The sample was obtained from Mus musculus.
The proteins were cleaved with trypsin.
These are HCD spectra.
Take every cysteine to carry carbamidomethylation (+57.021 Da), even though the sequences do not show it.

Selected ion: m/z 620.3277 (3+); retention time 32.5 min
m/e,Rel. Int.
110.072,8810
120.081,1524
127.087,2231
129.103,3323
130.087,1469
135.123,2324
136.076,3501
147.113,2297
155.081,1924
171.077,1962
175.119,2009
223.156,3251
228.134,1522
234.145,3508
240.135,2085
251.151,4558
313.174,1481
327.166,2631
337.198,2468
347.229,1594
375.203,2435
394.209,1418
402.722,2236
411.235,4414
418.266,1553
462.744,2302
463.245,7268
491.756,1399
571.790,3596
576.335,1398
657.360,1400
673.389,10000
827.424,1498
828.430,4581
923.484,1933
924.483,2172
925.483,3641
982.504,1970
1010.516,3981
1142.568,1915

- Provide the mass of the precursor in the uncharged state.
  Take the m/z, subtract 1.00728, multiply what remains by 3, and you get 1857.961 Da.

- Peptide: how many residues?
  A total of 17 residues.

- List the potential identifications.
  1. HLDKNQLSSYPSAALSK (high)

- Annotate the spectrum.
  Imm-H: 110.07
y1-H2O: 129.10
y1-NH3: 130.09
Imm-Y: 136.08
y1: 147.11
a2: 223.16
y2: 234.15
b2: 251.15
internal-PSAA: 327.17
y7++: 337.20
y3: 347.23
y4: 418.27
y6: 576.34
y7: 673.39
y9: 923.48
y9 isotope: 924.48
y10: 1010.52

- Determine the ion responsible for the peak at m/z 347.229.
  m/z 347.229: y3, the last 3 residues (LSK), charge 1+.

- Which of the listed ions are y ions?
  y1, y2, y3, y4, y6, y7, y9 and y10.

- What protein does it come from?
  Chondroadherin (Chad, O55226), residues 200 to 216.

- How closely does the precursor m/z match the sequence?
  Taking 620.3268 as the calculated m/z, the error equals +1.5 ppm.